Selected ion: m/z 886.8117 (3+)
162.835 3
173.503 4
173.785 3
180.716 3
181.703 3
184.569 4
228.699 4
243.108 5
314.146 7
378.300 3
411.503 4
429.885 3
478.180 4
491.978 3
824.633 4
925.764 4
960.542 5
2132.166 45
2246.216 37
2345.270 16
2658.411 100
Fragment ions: 243.108: b3, 314.146: b4, 960.542: y17 2+, 2132.166: y19, 2246.216: y20, 2345.270: y21, 2658.411: prec
Candidate: GANAVNPDKLLVITVATAETEGYRR - tentative
Precursor neutral mass: 2657.413 Da

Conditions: Sample origin: Mus musculus. Recorded for this sample: strain: GC-1 spermatogonial cell line; material: cell lysate; extract: anti-Flag immunoprecipitation, in-gel digest. The proteins were cleaved with trypsin. The spectra were recorded on Orbitrap Fusion Lumos. Peaks come from MaxQuant's processed lists, in which most multiply charged fragments are given as 1+.